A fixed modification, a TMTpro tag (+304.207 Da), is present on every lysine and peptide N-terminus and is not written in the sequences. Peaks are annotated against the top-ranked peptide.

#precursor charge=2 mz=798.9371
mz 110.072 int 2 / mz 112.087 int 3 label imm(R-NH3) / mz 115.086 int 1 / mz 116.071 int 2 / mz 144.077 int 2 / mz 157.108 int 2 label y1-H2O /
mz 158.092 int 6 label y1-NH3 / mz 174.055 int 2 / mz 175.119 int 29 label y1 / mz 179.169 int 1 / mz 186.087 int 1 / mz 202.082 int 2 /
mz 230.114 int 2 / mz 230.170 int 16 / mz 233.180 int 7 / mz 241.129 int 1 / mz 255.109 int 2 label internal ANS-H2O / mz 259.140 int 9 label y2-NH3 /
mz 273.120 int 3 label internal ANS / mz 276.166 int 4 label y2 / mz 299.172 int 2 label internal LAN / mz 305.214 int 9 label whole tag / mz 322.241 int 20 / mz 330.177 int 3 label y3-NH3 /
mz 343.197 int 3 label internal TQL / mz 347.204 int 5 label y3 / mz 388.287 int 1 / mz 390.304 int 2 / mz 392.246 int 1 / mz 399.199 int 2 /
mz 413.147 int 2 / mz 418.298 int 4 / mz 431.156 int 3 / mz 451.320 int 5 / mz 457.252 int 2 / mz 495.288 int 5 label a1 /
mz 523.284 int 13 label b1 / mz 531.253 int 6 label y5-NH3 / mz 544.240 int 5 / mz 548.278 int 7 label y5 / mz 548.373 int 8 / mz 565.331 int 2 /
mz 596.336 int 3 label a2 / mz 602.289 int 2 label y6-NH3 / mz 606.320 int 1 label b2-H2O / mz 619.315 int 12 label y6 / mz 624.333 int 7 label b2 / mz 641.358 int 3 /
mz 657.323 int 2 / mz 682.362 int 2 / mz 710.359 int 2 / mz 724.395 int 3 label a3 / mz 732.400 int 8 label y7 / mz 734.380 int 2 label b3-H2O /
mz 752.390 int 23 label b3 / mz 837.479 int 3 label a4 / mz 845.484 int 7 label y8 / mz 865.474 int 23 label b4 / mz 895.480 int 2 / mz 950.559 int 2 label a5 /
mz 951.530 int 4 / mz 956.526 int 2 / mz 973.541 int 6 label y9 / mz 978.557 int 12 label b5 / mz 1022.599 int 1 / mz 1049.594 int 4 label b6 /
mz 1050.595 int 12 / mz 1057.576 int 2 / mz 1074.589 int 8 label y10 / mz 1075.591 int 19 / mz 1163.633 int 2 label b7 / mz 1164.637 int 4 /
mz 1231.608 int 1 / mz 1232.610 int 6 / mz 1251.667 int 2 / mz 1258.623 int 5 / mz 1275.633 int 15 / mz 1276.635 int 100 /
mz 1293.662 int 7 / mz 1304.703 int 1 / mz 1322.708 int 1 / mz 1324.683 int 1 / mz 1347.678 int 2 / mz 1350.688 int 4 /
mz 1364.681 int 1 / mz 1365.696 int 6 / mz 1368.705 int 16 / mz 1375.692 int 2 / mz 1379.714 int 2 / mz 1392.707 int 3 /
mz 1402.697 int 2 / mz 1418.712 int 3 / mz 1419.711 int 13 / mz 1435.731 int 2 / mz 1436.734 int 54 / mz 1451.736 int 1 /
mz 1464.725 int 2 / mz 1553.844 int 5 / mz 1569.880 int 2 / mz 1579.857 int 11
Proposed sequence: W(diox)TQLLANSATR
Estimated confidence: very likely
PTMs: dioxidation on W1
Chemical formula: C63[13C]7H114N18[15N]2O22
Bonds covered: 10 of 10
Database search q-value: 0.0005
Observed mass: 1595.860 Da
Stretches of unproven order: none

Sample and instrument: The sample derives from Mus musculus. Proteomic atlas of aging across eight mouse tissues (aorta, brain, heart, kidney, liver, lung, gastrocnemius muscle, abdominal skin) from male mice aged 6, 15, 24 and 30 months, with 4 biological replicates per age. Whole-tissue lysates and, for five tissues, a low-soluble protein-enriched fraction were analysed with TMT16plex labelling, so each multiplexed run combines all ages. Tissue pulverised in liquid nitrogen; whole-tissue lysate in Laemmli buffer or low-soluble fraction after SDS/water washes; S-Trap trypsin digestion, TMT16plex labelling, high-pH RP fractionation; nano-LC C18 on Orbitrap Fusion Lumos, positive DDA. Experimental condition: strain: C57BL/6J; genotype: wild type; mixed in run: ages 6, 15, 24 and 30 months. Enzymatic digestion was performed using trypsin. Instrument: Orbitrap Fusion Lumos.